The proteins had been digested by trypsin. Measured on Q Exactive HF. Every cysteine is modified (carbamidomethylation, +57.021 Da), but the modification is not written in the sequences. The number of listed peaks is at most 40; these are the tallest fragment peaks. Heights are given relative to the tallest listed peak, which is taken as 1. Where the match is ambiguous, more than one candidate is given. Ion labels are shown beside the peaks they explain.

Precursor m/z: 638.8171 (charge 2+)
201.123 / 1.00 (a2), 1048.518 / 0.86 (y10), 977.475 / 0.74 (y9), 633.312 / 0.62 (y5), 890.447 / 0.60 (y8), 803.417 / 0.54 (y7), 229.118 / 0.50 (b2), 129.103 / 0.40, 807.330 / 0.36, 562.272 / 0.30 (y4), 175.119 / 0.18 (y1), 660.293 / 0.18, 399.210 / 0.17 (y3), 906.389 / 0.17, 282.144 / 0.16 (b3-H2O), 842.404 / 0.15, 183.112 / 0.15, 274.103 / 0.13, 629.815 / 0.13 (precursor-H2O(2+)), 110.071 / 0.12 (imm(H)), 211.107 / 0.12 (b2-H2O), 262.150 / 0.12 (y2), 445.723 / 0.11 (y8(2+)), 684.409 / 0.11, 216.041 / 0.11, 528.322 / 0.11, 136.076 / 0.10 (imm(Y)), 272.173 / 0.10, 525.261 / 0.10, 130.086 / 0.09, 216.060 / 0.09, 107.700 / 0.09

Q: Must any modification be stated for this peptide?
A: No modification to report.

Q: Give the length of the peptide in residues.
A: A total of 12 residues.

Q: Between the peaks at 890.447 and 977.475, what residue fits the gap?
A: The peaks are 87.028 apart, matching serine (S) with residue mass 87.032.

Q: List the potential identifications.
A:
* EVASSGIAYHSR (99%)

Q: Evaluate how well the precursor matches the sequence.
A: Against the calculated m/z of 638.8177, the error is -0.9 ppm.

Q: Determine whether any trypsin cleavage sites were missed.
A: Zero missed sites.